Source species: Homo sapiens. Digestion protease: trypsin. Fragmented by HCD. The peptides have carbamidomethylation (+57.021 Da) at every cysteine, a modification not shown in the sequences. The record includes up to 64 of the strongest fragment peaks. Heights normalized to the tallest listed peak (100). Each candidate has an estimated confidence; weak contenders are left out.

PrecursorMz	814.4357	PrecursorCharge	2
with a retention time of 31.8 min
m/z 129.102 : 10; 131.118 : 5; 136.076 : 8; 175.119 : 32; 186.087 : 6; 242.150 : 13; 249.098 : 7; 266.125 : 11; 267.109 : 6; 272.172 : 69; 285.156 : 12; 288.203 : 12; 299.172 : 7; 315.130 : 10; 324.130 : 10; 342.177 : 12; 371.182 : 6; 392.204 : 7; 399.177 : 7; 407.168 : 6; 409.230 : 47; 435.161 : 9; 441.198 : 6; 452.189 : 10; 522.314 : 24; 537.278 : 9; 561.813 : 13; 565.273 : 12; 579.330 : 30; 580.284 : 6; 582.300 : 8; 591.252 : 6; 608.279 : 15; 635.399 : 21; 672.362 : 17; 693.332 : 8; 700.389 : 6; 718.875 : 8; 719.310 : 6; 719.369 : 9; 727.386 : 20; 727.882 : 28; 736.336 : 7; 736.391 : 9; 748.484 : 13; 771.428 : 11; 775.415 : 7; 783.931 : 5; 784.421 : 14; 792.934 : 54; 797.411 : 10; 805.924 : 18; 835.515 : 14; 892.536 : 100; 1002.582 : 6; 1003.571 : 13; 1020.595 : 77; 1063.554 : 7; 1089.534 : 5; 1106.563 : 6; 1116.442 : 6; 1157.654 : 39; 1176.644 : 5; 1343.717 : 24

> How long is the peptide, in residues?
The peptide is 14 residues long.

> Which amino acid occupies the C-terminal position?
R = arginine.

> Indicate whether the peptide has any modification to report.
Yes. Mods: carbamylation on the N-terminus.

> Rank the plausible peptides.
[Carbamyl]-LQGEHQGSLIIHPR (confidence 99%)

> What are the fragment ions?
[(129.102, "a1"), (175.119, "y1"), (186.087, "QG internal"), (249.098, "EH-H2O internal"), (266.125, "HQ internal"), (267.109, "EH internal"), (272.172, "y2"), (285.156, "b2"), (315.130, "QGE internal"), (324.130, "GEH internal"), (342.177, "b3"), (392.204, "y3-NH3"), (409.230, "y3"), (452.189, "QGEH internal"), (522.314, "y4"), (579.330, "y10²⁺"), (580.284, "a5"), (591.252, "b5-NH3"), (608.279, "b5"), (635.399, "y5"), (672.362, "y12²⁺"), (718.875, "b13-NH3²⁺"), (719.310, "b6-NH3"), (727.386, "b13²⁺"), (727.882, "y13-NH3²⁺"), (736.336, "b6"), (736.391, "y13²⁺"), (748.484, "y6"), (805.924, "parent-NH3²⁺"), (835.515, "y7"), (892.536, "y8"), (1002.582, "y9-H2O"), (1003.571, "y9-NH3"), (1020.595, "y9"), (1089.534, "b10-NH3"), (1106.563, "b10"), (1157.654, "y10"), (1343.717, "y12")]

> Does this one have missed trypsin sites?
No missed sites.

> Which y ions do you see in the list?
y1, y2, y3, y4, y5, y6, y7, y8, y9, y10, y12 and y13.